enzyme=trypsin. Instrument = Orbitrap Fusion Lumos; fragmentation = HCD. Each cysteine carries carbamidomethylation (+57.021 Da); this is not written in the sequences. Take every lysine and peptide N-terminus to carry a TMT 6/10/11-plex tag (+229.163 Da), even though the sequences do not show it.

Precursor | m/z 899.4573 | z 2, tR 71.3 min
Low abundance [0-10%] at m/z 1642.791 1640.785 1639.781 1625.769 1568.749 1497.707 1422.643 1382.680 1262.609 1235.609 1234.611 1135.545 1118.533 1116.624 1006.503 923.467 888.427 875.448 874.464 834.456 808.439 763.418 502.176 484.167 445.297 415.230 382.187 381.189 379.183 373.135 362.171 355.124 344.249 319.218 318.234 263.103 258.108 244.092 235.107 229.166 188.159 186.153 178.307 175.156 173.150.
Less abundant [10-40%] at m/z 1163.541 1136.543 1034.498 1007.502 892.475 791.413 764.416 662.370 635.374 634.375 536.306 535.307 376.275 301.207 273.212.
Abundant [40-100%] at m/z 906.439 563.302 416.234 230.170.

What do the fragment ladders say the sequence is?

Precursor m/z 899.4573 at 2+ works out to 1796.900 Da neutral mass.

Beginning at water plus a proton (19.018), read the y ions from the C-terminus:
y1 376.275: +357.257 = K(+229.16)
y2 536.306: +160.031 = C(+57.02)
y3 635.374: +99.068 = V
y4 764.416: +129.042 = E
y5 892.475: +128.059 = Q
y6 1007.502: +115.027 = D
y7 1136.543: +129.041 = E
y8 1235.609: +99.066 = V
y9 1382.680: +147.071 = F
y10 1497.707: +115.027 = D
Subtracting the last y ion from MH+: 300.20 = A with the terminal +229.16

b ladder (N-terminus first), start = proton (1.007):
b1 301.207: +300.200 = A with the terminal +229.16
b2 416.234: +115.027 = D
b3 563.302: +147.068 = F
b4 662.370: +99.068 = V
b5 791.413: +129.043 = E
b6 906.439: +115.026 = D
b7 1034.498: +128.059 = Q
b8 1163.541: +129.043 = E
b9 1262.609: +99.068 = V
b10 1422.643: +160.034 = C(+57.02)
Remaining mass between the last b ion and MH+ - H2O: 357.25 = K(+229.16)

ADFVEDQEVCK matches; calculated mass 1796.902 Da.

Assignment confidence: 99%
What each peak is:
b2: 416.234
whole tag: 230.170
b6: 906.439
b3: 563.302
y2: 536.306
b4: 662.370
b8: 1163.541
y1: 376.275
y3: 635.374
b5: 791.413
b7: 1034.498
y5: 892.475
b1: 301.207
a3: 535.307
a1: 273.212
a4: 634.375
y7: 1136.543
y6: 1007.502
y4: 764.416
a8: 1135.545
y5-17: 875.448
y9: 1382.680
b9: 1262.609
y8: 1235.609
a7: 1006.503
a5: 763.418
int. EDQ: 373.135
y10: 1497.707
int. EDQ-18: 355.124
b6-18: 888.427
y5-18: 874.464
int. DQ: 244.092
y7-18: 1118.533
int. QE: 258.108
int. EDQE: 502.176
int. DF-28: 235.107
int. DF: 263.103
b10: 1422.643
int. DFV: 362.171
a9: 1234.611